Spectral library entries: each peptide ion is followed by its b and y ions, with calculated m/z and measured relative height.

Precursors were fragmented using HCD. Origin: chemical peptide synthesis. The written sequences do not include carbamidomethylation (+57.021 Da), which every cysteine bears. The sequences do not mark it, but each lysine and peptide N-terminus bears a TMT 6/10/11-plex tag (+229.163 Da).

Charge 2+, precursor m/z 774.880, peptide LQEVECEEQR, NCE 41
175.119, 639 [y1]
303.178, 999 [y2]
343.254, 659 [b1]
432.220, 310 [y3]
471.313, 420 [b2]
561.263, 80 [y4]
600.355, 929 [b3]
699.424, 539 [b4]
721.293, 410 [y5]
828.466, 599 [b5]
850.336, 130 [y6]
949.404, 310 [y7]
988.497, 190 [b6]
1078.447, 190 [y8]
1117.540, 270 [b7]
1206.505, 340 [y9]
1246.582, 170 [b8]
1374.641, 160 [b9]

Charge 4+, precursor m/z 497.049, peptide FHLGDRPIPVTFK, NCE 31
257.652, 60 [b2^2]
262.176, 70 [y2^2]
312.700, 30 [y3^2]
314.194, 20 [b3^2]
319.182, 30 [b6^3]
351.533, 10 [b7^3]
376.276, 480 [y1]
377.239, 40 [b1]
389.228, 320 [b8^3]
421.578, 260 [b9^3]
454.601, 30 [b10^3]
478.269, 40 [b6^2]
488.284, 20 [b11^3]
514.298, 130 [b2]
523.344, 470 [y2]
526.796, 20 [b7^2]
583.338, 999 [b8^2]
624.392, 430 [y3]
631.864, 70 [b9^2]
679.903, 80 [y10^2]
681.398, 290 [b10^2]
731.922, 70 [b11^2]
736.445, 30 [y11^2]
799.430, 20 [b5]
820.513, 10 [y5]

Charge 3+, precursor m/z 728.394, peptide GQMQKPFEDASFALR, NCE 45
175.119, 959 [y1]
287.192, 360 [b1]
288.203, 110 [y2]
359.240, 110 [y3]
415.250, 679 [b2]
506.309, 90 [y4]
516.307, 480 [b5^2]
546.291, 380 [b3]
593.341, 100 [y5]
638.368, 60 [b7^2]
664.378, 999 [y6]
674.349, 529 [b4]
702.889, 100 [b8^2]
760.403, 549 [b9^2]
779.405, 180 [y7]
795.921, 100 [b10^2]
839.437, 80 [b11^2]
908.447, 80 [y8]
1031.607, 30 [b5]
1055.516, 50 [y9]
1152.568, 390 [y10]